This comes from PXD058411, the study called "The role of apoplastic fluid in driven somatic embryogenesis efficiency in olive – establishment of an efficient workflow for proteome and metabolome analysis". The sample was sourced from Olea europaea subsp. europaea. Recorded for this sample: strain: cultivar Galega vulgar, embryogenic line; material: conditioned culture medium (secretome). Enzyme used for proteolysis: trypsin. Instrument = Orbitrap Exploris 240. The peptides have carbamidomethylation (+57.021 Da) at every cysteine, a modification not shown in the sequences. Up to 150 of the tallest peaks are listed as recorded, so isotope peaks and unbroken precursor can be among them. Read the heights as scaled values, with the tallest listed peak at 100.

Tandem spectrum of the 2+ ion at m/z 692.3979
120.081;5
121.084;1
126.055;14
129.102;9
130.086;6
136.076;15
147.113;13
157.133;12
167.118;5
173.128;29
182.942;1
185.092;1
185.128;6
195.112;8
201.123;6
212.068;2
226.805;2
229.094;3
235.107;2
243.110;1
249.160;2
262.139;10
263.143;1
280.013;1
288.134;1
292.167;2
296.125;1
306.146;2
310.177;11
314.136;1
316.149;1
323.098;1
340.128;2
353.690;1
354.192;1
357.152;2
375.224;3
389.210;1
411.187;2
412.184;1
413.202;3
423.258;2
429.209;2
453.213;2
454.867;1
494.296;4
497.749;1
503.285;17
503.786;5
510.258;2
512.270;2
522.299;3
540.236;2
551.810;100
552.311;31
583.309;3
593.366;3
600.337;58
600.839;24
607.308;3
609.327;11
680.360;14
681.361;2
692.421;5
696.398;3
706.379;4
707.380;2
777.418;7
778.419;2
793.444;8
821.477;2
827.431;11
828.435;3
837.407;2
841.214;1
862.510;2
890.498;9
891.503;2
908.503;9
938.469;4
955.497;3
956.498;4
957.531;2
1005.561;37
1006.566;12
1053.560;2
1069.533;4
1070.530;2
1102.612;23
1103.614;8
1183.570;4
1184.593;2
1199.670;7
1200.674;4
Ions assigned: 147.113 is y1 +K; 310.177 is y2 +Y; 423.258 is y3 +L; 494.296 is y4 +A; 593.366 is y5 +V; 821.477 is y7 +EV; 908.503 is y8 +S; 1005.561 is y9 +P; 503.285 is y9++; 1102.612 is y10 +P; 551.810 is y10++; 1199.670 is y11 +P; 600.337 is y11++; 185.128 is b2 +AL; 890.498 is b9; 129.102 is y1-H2O; 130.086 is y1-NH3; 292.167 is y2-H2O; 167.118 is b2-H2O; 157.133 is a2; 185.092 is PS internal; 195.112 is PP internal; 296.125 is PSE-H2O internal; 314.136 is PSE internal; 316.149 is SEV internal; 411.187 is PPSE internal; 413.202 is PSEV internal; 510.258 is PPSEV internal; 512.270 is PSEVV internal; 583.309 is PSEVVA internal; 607.308 is PPPSEV internal; 609.327 is PPSEVV internal; 136.076 is imm(Y); 503.786 is y9++ 13C; 552.311 is y10++ 13C; 600.839 is y11++ 13C; 891.503 is b9 13C; 1006.566 is y9 13C; 1103.614 is y10 13C; 1200.674 is y11 13C
Putative peptide: ALPPPSEVVALYK, probability 0.99
PTMs: none | Elemental formula: C66H106N14O18 | Mass error: +0.2 ppm | Intensity explained: 70% | Cleavages seen: 10 of 12 | Neutral mass: 1382.781 Da | Termini: one end was not made by the enzyme